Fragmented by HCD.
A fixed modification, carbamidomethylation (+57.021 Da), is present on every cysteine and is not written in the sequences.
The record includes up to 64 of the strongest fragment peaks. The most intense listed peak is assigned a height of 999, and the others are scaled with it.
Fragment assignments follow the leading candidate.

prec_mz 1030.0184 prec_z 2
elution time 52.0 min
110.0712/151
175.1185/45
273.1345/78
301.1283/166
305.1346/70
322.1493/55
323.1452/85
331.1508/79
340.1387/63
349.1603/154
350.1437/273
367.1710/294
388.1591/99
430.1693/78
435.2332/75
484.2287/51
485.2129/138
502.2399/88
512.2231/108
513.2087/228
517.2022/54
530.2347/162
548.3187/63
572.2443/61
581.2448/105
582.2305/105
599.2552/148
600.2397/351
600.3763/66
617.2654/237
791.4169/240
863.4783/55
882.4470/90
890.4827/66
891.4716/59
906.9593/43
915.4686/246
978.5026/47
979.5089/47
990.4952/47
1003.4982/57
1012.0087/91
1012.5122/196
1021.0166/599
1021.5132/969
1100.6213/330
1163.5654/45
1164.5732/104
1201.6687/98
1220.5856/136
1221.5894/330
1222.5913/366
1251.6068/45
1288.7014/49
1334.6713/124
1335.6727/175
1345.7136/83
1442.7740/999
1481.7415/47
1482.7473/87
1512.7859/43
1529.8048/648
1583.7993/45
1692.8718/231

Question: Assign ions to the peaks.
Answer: 435.2332 = y3 | 548.3187 = y4 | 791.4169 = y6 | 890.4827 = y7 | 1100.6213 = y9 | 1201.6687 = y10 | 1288.7014 = y11 | 1345.7136 = y12 | 1442.7740 = y13 | 1529.8048 = y14 | 1692.8718 = y15 | 915.4686 = y16++ | 367.1710 = b3 | 530.2347 = b4 | 617.2654 = b5 | 1512.7859 = y14-NH3 | 906.9593 = y16-NH3++ | 349.1603 = b3-H2O | 350.1437 = b3-NH3 | 512.2231 = b4-H2O | 513.2087 = b4-NH3 | 599.2552 = b5-H2O | 600.2397 = b5-NH3 | 1251.6068 = b12-NH3 | 882.4470 = b16-NH3++ | 502.2399 = a4 | 1021.0166 = prec-H2O++ | 1021.5132 = prec-NH3++ | 273.1345 = HY-CO internal | 301.1283 = HY internal | 388.1591 = HYS internal | 485.2129 = HYSP internal | 110.0712 = Imm-H

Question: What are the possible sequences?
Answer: QTHYSPGSTPLVGWLRPY 0.99

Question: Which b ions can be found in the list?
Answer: b3, b4 and b5.

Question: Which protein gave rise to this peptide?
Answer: Snurportin-1 (SNUPN, O95149), residues 263 to 280.

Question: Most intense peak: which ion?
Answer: The signal at m/z 1442.7740 corresponds to y13, namely the last 13 residues (PGSTPLVGWLRPY), charge 1+.

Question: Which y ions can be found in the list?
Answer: y3, y4, y6, y7, y9, y10, y11, y12, y13, y14, y15 and y16.